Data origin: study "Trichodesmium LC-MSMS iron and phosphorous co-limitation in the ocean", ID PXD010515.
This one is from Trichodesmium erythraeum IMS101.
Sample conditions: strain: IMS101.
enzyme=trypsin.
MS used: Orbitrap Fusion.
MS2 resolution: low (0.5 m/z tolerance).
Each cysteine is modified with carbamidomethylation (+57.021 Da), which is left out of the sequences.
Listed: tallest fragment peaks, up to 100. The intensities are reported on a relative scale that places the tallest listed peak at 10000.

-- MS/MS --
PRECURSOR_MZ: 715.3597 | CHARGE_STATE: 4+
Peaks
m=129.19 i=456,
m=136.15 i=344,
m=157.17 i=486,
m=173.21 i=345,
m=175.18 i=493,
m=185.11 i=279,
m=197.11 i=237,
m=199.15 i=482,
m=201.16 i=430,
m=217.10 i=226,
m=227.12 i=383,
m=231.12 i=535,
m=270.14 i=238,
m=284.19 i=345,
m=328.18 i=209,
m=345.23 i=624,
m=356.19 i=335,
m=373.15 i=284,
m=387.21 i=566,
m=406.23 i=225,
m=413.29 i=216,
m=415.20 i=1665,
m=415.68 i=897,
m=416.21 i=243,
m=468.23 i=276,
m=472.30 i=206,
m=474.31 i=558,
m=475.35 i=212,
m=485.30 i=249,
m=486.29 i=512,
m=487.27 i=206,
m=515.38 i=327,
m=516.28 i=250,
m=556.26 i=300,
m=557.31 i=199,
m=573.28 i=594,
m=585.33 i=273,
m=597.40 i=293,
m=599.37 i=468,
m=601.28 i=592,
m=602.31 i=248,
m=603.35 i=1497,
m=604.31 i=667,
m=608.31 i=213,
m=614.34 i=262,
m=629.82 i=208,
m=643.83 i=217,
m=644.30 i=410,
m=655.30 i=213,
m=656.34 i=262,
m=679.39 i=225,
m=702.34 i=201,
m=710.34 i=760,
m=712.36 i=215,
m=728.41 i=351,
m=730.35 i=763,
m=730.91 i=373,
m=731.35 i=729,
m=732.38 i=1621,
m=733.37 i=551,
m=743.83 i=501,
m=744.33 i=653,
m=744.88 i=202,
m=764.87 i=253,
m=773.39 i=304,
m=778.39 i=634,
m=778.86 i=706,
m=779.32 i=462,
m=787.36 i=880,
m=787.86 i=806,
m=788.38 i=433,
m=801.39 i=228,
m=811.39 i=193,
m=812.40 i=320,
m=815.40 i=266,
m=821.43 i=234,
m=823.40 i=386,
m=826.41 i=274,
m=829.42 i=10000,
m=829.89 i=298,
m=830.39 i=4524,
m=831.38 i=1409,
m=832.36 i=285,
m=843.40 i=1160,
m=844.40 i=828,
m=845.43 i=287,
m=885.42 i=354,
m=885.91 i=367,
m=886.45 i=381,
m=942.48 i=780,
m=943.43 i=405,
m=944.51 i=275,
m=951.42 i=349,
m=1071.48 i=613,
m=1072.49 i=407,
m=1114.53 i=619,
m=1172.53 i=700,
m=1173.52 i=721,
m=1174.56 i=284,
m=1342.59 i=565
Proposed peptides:
- DEKLDEIKDSLAESITELPEEEAVR	0.99
Calculated monoisotopic mass: 2857.4080 Da; Intensity explained: 48%; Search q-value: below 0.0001; Protein: Polyribonucleotide nucleotidyltransferase (pnp, Q115K2); Organism: Trichodesmium erythraeum
Matched peaks:
175.18,y1
217.10,a2
328.18,y3-NH3
356.19,b3-NH3
373.15,b3
415.20,y7(2+)
468.23,b4-H2O
474.31,y4
475.35,y4 isotope
486.29,b4
487.27,b4 isotope
585.33,y5-H2O
601.28,b5
602.31,b5 isotope
603.35,y5
604.31,y5 isotope
679.39,b12(2+)
730.35,b6
732.38,y6
733.37,y6 isotope
743.83,b13(2+)
787.86,b14(2+)
811.39,y7-H2O
812.40,y7-NH3
826.41,b7-NH3
829.42,y7
843.40,b7 or y15(2+)
942.48,y8
943.43,y8 isotope
1071.48,y9
1072.49,y9 isotope
1172.53,y10
1173.52,b10
1174.56,b10 isotope